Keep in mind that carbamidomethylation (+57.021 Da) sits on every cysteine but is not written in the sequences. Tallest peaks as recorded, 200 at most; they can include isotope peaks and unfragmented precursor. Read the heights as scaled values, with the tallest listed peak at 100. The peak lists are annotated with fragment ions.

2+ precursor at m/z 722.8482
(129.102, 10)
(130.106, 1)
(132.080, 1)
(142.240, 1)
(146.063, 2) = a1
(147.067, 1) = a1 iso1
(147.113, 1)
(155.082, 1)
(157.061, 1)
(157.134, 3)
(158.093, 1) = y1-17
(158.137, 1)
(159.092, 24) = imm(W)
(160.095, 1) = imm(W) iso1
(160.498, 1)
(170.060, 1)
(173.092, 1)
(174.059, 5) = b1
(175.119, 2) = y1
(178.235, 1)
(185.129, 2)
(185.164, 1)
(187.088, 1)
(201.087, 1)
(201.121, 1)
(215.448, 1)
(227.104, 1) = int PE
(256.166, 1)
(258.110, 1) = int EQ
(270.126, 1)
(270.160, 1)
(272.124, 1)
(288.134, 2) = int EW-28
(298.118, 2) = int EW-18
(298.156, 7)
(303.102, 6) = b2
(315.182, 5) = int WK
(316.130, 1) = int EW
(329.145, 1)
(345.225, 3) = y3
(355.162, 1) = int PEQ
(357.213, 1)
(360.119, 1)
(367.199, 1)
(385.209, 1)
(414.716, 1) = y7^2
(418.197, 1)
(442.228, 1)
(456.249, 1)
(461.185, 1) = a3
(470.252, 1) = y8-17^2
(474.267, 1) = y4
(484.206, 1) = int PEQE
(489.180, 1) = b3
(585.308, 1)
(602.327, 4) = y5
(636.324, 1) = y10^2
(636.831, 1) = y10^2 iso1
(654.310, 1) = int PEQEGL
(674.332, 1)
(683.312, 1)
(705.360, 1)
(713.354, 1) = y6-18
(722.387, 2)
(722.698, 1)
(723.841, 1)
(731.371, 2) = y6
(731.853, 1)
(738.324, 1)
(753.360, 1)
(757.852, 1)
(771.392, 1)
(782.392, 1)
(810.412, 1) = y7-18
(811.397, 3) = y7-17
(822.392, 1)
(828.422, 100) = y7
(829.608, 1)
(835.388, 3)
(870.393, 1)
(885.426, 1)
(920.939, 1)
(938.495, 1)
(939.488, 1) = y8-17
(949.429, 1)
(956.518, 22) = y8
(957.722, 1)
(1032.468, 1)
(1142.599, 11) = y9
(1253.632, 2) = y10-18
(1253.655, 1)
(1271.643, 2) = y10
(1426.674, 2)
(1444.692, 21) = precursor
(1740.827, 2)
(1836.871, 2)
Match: [Acetyl]-MEWKPEQEGLR
Conf.: near certain
Modified residues: acetylation on the N-terminus
Formula: C63H97N17O20S
Calculated mass: 1443.6816 Da
Share of listed intensity explained: 81%
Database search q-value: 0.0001
Residues the ladder does not order: G9-L10

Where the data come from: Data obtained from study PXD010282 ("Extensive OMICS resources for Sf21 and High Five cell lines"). Species in the dataset: Spodoptera frugiperda and Trichoplusia ni. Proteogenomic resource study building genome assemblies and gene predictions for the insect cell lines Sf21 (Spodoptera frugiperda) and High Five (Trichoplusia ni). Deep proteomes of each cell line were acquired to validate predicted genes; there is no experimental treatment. Sample conditions: strain: High Five; material: cells; extract: tryptic peptides, high pH reversed-phase prefractionated; method: MaxQuant Andromeda peak list, HCD FTMS. Enzyme: trypsin. Fragment m/z values are singly charged equivalents where a charge could be assigned, and as recorded otherwise.